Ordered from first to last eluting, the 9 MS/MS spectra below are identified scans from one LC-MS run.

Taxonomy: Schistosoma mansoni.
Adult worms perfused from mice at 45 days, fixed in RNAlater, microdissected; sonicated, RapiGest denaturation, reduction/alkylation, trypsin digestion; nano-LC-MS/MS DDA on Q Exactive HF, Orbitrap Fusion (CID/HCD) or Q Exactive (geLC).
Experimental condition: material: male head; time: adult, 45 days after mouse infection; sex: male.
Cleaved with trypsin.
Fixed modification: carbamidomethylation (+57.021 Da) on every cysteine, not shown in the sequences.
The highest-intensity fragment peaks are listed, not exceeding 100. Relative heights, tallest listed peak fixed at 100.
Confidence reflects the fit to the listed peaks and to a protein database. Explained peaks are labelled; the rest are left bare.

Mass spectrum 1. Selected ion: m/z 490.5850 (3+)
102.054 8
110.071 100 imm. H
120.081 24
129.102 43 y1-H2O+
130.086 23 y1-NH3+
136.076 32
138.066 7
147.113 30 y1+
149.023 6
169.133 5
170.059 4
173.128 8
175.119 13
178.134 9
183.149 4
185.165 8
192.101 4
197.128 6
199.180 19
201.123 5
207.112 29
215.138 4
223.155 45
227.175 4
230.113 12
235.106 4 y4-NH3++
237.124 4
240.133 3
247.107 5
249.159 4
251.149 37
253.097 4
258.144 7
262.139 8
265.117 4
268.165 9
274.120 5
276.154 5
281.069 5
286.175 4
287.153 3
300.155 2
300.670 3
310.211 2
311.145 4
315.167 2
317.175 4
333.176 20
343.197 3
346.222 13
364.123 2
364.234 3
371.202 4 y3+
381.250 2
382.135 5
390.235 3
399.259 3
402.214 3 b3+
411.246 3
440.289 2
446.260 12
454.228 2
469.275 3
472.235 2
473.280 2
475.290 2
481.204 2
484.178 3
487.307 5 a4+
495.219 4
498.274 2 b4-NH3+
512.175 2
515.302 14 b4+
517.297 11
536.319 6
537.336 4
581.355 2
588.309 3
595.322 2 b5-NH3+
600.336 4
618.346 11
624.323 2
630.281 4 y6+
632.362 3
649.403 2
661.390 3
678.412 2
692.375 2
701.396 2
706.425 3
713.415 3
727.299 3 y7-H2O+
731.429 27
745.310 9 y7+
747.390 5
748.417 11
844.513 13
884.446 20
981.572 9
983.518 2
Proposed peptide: KICLPIDGSDHSK
Probability correct: 99%
Error: -0.8 ppm
Share of listed intensity explained: 28%
Protein: Usp domain-containing protein (A0A5K4FGW4)
Observed mass: 1468.733 Da
Probable second peptide in the scan: HLLTALGEK, 2+, precursor 491.29. Ions: b2+ at 251.149, y2+ at 276.154, y3+ at 333.176, b3+ at 364.234, y4+ at 446.260, y5+ at 517.297, b5+ at 536.319, y6+ at 618.346, b6+ at 649.403, b7+ at 706.425, y7+ at 731.429, y8+ at 844.513

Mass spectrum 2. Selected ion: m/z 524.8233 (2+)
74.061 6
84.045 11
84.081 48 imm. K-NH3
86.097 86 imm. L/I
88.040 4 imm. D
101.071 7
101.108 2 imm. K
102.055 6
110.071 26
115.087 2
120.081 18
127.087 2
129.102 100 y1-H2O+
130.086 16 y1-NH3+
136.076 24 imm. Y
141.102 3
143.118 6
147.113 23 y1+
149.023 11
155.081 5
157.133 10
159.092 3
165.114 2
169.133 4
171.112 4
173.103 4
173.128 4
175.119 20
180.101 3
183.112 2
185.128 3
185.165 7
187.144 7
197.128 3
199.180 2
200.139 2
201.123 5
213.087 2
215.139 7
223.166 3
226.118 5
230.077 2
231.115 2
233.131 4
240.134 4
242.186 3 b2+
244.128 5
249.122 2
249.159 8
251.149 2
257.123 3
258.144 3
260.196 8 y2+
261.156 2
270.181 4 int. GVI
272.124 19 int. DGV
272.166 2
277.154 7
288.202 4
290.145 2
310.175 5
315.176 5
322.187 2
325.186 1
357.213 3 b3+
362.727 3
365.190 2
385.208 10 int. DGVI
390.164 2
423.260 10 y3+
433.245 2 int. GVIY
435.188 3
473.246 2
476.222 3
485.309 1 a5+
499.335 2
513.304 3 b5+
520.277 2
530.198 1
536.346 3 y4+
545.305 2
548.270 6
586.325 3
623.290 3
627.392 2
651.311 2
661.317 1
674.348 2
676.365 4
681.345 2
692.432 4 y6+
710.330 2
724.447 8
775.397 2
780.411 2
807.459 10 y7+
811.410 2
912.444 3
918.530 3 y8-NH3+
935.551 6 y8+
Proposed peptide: IKDGVIYIK
Probability correct: 99%
Error: -0.7 ppm
Share of listed intensity explained: 54%
Protein: Malectin domain-containing protein (A0A5K4F9E9)
Observed mass: 1047.632 Da

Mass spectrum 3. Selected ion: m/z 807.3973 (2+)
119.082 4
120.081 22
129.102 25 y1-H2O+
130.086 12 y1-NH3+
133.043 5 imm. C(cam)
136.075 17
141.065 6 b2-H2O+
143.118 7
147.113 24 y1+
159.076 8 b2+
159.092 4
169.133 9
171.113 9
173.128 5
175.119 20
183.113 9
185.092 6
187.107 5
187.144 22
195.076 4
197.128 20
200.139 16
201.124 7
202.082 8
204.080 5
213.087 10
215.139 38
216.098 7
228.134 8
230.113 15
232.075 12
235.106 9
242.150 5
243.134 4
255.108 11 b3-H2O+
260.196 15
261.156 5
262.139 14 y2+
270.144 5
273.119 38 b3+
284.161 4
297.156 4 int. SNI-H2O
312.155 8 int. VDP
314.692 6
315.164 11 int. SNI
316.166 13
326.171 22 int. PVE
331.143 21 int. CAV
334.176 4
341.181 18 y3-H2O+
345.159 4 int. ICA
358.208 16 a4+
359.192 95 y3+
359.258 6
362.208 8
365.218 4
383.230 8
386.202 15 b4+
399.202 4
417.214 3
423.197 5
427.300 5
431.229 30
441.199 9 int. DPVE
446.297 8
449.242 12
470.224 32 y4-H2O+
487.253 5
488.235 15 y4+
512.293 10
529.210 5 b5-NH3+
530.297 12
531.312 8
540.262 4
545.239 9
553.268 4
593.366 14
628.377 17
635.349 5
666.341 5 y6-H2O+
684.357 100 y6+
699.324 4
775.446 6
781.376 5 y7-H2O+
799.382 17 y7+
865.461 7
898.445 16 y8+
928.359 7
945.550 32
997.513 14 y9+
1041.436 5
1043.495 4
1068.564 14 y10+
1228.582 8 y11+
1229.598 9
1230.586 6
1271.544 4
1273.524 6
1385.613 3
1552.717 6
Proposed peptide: ASNICAVVDPVEPDK
Probability correct: 99%
Error: +2.1 ppm
Share of listed intensity explained: 48%
Protein: hydroxyacylglutathione hydrolase (G4VRK1)
Observed mass: 1612.780 Da

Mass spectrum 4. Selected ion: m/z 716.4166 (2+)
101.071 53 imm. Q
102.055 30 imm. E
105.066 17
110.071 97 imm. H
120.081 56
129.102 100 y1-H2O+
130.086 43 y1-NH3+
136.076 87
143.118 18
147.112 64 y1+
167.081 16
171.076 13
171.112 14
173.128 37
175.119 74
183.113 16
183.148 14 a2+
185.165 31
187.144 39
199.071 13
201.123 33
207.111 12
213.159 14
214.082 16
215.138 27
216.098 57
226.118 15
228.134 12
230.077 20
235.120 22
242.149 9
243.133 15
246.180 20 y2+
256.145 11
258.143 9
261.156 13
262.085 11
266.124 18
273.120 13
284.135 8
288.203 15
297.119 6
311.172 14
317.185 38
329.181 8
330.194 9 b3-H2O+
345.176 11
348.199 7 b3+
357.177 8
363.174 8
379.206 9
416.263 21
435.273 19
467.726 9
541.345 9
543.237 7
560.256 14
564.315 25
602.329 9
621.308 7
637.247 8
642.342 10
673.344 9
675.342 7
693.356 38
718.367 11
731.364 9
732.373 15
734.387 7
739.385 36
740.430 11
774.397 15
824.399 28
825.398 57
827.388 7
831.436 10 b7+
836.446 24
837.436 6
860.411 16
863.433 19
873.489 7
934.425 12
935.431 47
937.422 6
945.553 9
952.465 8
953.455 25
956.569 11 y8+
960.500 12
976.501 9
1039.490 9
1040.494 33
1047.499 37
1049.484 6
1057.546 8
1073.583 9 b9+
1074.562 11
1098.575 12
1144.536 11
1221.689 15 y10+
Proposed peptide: LPHQLQNLEIVK
Probability correct: 90%
Error: -4.1 ppm
Share of listed intensity explained: 23%
Protein: LLGL domain-containing protein (A0A5K4FD99)
Observed mass: 1430.819 Da

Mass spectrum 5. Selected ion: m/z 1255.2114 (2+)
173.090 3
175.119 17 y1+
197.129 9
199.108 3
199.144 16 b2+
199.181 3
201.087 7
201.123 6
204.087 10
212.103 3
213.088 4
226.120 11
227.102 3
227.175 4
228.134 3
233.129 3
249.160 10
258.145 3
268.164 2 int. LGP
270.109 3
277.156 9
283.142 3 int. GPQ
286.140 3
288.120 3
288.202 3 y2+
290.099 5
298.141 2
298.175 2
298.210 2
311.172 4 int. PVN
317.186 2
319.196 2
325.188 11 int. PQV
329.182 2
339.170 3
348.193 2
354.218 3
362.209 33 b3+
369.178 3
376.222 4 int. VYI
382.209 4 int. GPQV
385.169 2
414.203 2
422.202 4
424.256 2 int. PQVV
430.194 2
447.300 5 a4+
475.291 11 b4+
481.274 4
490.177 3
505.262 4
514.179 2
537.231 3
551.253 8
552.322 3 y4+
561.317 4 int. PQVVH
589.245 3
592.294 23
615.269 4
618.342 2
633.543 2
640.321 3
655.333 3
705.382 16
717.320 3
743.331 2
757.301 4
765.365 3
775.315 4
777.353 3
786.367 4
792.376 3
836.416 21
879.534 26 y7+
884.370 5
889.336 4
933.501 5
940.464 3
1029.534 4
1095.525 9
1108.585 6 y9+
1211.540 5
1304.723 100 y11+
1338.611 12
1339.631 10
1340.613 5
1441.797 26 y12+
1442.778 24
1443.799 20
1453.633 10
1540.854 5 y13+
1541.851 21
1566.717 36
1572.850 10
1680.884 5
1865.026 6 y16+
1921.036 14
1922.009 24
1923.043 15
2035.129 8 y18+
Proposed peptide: VVYILGPQVVHPVNDITITYLR
Probability correct: 99%
Error: -0.9 ppm
Share of listed intensity explained: 37%
Protein: GMP synthase (glutamine-hydrolyzing) (G4M0Y0)
Observed mass: 2508.408 Da

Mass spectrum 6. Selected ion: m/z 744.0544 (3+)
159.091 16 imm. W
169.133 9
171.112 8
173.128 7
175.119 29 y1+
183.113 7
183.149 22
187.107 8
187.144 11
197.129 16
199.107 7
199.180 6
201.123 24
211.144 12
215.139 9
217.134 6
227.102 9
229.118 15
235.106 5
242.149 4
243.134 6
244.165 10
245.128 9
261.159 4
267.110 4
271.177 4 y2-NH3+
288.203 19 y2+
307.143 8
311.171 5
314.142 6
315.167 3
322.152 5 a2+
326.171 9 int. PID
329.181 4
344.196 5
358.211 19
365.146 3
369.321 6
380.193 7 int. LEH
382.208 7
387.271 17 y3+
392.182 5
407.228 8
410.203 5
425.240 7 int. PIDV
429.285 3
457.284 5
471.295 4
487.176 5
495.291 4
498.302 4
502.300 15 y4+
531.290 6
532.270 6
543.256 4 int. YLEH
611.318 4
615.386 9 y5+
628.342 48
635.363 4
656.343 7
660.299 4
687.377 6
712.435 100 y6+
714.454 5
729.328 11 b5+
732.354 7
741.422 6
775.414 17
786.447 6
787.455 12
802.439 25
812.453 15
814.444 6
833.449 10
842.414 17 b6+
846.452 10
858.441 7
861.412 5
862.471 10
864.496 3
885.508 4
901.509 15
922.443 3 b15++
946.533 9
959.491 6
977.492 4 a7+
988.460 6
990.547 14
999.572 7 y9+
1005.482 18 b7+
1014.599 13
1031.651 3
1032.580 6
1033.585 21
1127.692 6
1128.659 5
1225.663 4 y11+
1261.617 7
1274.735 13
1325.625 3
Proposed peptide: WYLEHIYPESSIPIDVIR
Probability correct: 99%
Error: -2.5 ppm
Share of listed intensity explained: 31%
Protein: Polypeptide N-acetylgalactosaminyltransferase (A0A5K4F6W6)
Observed mass: 2229.141 Da

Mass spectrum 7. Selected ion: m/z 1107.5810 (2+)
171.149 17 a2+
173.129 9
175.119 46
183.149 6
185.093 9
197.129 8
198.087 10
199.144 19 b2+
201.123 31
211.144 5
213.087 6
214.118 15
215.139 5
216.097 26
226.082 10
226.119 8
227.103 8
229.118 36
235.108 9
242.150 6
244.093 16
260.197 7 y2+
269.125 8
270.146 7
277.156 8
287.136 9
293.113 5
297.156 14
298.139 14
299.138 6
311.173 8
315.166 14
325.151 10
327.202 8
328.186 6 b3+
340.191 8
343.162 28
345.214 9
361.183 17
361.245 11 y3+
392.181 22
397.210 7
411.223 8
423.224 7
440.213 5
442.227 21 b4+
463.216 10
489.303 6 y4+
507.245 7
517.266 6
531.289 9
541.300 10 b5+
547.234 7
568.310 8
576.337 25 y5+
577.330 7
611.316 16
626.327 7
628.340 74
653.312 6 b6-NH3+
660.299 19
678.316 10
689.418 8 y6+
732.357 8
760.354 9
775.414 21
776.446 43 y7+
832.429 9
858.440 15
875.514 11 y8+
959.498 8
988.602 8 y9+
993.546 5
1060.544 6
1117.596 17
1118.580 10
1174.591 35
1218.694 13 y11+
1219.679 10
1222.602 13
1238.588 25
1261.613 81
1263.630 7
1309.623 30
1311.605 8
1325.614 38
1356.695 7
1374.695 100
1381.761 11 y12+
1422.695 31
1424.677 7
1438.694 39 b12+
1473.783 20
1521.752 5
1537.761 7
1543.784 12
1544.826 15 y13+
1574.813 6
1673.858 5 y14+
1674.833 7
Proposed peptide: VVENVEYYTELVSLSQTLK
Probability correct: 99%
Error: +0.3 ppm
Share of listed intensity explained: 19%
Protein: Alpha-1,3/1,6-mannosyltransferase ALG2 (G4VG79)
Observed mass: 2213.147 Da
Probable second peptide in the scan: DLYANTVLSGGTTM(ox)FPGIADR, 2+, precursor 1108.03. Ions: y1+ at 175.119, b2+ at 229.118, y3+ at 361.183, b3+ at 392.181, b4+ at 463.216, y5+ at 531.289, y6+ at 628.340, y7+ at 775.414, y12+ at 1238.588, y13+ at 1325.614, y15+ at 1537.761

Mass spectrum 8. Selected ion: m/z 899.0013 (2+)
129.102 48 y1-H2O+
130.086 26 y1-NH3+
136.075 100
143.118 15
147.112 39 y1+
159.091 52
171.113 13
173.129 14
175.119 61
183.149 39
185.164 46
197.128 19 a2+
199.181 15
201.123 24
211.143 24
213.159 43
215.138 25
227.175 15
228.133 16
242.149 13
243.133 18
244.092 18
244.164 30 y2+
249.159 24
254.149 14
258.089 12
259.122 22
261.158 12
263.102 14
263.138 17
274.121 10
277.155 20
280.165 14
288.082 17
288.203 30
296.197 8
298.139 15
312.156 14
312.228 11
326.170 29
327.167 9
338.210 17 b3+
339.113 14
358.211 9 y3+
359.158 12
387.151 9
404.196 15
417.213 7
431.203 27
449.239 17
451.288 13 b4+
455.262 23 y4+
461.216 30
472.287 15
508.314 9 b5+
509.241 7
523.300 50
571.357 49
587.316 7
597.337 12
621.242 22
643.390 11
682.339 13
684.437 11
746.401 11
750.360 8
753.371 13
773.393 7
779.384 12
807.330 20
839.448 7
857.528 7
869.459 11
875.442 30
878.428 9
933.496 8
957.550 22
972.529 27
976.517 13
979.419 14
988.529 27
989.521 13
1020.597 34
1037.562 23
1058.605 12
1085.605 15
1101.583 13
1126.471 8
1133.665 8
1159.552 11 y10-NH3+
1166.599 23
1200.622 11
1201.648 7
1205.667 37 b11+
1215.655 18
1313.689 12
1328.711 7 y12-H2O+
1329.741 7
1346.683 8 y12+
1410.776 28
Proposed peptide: (pyro)-QILLGIQDLLDHPNPK
Probability correct: 90%
Error: +2.7 ppm
Share of listed intensity explained: 15%
Observed mass: 1795.988 Da

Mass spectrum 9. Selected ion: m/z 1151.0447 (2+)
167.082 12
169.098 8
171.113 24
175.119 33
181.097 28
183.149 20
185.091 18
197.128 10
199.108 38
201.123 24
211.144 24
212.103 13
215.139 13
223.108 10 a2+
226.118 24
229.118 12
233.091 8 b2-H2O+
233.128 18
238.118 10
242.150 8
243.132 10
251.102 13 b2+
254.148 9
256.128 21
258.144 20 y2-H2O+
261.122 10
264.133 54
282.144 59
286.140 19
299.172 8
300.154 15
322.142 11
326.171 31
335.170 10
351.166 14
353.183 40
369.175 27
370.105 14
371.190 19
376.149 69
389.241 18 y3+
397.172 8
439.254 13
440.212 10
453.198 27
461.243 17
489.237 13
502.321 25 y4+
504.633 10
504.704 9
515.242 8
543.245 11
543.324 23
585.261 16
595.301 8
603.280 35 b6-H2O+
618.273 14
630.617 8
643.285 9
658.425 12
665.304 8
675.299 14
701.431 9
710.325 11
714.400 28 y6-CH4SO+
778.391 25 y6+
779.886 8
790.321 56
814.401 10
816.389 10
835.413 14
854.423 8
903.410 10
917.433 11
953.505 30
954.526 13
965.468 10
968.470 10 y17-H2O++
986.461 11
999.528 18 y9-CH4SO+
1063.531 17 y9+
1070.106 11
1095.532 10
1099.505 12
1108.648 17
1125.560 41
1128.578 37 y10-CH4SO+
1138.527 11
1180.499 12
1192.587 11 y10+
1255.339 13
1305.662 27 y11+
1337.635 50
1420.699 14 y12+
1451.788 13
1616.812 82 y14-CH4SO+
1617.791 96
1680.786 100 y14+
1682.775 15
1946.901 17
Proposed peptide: YSPTTAPYDIEGDIM(ox)ELLEK
Probability correct: 90%
Error: -0.9 ppm
Share of listed intensity explained: 24%
Observed mass: 2300.075 Da